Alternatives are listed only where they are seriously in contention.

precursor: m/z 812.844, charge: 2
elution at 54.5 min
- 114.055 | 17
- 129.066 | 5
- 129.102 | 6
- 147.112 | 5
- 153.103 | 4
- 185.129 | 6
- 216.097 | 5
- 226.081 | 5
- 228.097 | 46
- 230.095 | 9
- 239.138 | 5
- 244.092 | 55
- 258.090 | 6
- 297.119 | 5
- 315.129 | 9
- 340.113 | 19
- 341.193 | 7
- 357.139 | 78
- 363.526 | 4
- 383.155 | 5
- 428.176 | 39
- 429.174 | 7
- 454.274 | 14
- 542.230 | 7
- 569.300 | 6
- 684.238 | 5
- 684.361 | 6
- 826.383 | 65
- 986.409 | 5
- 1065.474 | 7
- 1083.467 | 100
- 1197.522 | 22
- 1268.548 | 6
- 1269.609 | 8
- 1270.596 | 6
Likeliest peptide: (+42.01)-ANEANPC(+57.02)PC(+57.02)DIGHK, high, 99%
PTMs: acetylation on the N-terminus, carbamidomethylation on C7 and carbamidomethylation on C9; Chemical formula: C65H101N21O24S2; Matched intensity: 88%; Bonds covered: 11 of 13; Protein: Carboxymethylenebutenolidase homolog (Cmbl, Q8R1G2); Residues: 2-15; Taxon: Mus musculus; Neutral mass: 1623.673 Da; Order not shown by the fragments: P8-C9, G12-H13
Peak identities: 147.11 y1+, 341.19 y3+, 454.27 y4+, 569.30 y5+, 826.38 y7+, 986.41 y8+, 1083.47 y9+, 1197.52 y10+, 1268.55 y11+, 114.06 b1+, 228.10 b2+, 357.14 b3+, 428.18 b4+, 129.10 y1-H2O+, 340.11 b3-NH3+, 216.10 NE-CO internal, 226.08 NE-H2O internal, 230.10 PC(+57.02)-CO internal, 244.09 NE internal, 258.09 PC(+57.02) internal, 297.12 NEA-H2O internal, 315.13 NEA internal, 429.17 NEAN internal

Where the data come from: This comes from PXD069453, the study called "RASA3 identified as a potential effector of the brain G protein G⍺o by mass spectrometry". Sample origin: Mus musculus. Digestion protease: trypsin. The instrument used was Q Exactive Plus.